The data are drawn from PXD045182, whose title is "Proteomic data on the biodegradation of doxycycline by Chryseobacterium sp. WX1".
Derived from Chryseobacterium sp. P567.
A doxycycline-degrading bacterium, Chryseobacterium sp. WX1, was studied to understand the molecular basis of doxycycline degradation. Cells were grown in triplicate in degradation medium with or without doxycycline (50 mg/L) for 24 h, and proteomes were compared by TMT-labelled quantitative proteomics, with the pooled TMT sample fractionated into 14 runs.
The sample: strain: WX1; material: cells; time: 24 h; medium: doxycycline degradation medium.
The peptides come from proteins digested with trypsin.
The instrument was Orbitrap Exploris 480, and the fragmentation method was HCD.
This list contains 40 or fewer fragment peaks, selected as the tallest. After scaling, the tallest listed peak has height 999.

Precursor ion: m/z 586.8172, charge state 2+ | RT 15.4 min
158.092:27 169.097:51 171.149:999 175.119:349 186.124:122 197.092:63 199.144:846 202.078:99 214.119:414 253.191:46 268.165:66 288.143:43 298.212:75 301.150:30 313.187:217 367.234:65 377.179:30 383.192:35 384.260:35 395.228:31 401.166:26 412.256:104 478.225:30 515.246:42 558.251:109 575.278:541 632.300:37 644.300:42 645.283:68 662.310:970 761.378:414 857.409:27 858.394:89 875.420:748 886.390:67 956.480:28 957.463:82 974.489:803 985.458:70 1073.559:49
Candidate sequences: {"VVVNVSPTSDR": "99%"}
Modifications: none
Formula: C49H85N15O18
Calculated mass: 1171.6197 Da
Precursor mass error: +0.1 ppm
Intensity explained: 92%
Backbone bonds with an ion: 9 of 10
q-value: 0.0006
Precursor neutral mass: 1171.620 Da
Ions assigned: y1-NH3 = 158.092; a2 = 171.149; y1 = 175.119; int(VN-CO) = 186.124; b2 = 199.144; int(VN) = 214.119; y5^2 = 288.143; b3 = 298.212; int(NVS) = 301.150; int(VVN) = 313.187; y3 = 377.179; a4 = 384.260; b4-NH3 = 395.228; int(PTSD) = 401.166; b4 = 412.256; y4 = 478.225; y5-NH3 = 558.251; y5 = 575.278; y6-H2O = 644.300; y6-NH3 = 645.283; y6 = 662.310; y7 = 761.378; y8-H2O = 857.409; y8-NH3 = 858.394; y8 = 875.420; y9-H2O = 956.480; y9-NH3 = 957.463; y9 = 974.489; y10 = 1073.559